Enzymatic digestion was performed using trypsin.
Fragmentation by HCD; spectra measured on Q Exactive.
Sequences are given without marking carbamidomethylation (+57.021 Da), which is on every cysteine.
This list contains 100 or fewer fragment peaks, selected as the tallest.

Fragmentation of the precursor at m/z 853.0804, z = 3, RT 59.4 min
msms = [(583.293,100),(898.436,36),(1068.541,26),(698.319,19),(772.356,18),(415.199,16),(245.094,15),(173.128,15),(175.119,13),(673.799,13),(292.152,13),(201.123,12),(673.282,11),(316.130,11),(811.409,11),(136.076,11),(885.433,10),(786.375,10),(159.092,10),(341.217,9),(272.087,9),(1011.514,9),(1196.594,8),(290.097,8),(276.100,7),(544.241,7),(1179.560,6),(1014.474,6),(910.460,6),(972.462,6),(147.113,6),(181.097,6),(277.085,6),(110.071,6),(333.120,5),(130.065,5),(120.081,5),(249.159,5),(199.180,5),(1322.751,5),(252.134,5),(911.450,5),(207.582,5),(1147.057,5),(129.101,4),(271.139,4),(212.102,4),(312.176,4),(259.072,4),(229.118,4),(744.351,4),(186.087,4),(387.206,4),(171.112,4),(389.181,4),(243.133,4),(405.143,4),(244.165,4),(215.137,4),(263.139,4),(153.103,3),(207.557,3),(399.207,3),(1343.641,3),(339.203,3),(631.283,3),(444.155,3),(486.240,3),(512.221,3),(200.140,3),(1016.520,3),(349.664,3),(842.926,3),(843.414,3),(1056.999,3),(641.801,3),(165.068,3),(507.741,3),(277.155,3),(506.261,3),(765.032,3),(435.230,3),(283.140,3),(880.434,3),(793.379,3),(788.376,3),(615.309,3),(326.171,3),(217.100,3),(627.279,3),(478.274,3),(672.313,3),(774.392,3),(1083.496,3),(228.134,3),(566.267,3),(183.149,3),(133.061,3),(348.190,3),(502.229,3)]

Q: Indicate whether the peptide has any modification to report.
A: Yes, record oxidation on M4 and oxidation on M12.

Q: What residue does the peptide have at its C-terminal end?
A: The residue is arginine (R).

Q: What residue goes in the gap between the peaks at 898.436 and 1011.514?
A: A residue mass of 113.084, that of leucine or isoleucine (L/I), matches the observed gap of 113.078.

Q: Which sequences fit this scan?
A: ISPM(+15.99)AVEEVIEM(+15.99)QGLSLDPSSHR, probability 99%

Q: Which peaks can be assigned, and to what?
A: 110.071 [Imm-H] | 171.112 [int AV] | 173.128 [a2] | 175.119 [y1] | 186.087 [int QG] | 201.123 [b2] | 215.137 [int IE-CO] | 217.100 [int PM(+15.99)-CO] | 229.118 [int VE] | 243.133 [int IE] | 245.094 [int PM(+15.99)] | 259.072 [int EM(+15.99)-H2O] | 276.100 [int M(+15.99)Q] | 277.085 [int EM(+15.99)] | 283.140 [y5-H2O++] | 292.152 [y5++] | 312.176 [y2] | 316.130 [int PM(+15.99)A] | 326.171 [int LDP] | 333.120 [int M(+15.99)QG] | 349.664 [y6++] | 399.207 [y3] | 405.143 [int EM(+15.99)Q] | 415.199 [int PM(+15.99)AV] | 486.240 [y4] | 506.261 [y9++] | 544.241 [int PM(+15.99)AVE] | 566.267 [y5-NH3] | 583.293 [y5] | 615.309 [b6] | 672.313 [y12++] | 673.282 [int PM(+15.99)AVEE] | 698.319 [y6] | 744.351 [b7] | 786.375 [y21+++] | 793.379 [y14++] | 811.409 [y7] | 842.926 [y15++] | 880.434 [y8-H2O] | 898.436 [y8] | 972.462 [b9] | 1011.514 [y9] | 1056.999 [y19++] | 1068.541 [y10] | 1179.560 [y11-NH3] | 1196.594 [y11] | 1343.641 [y12]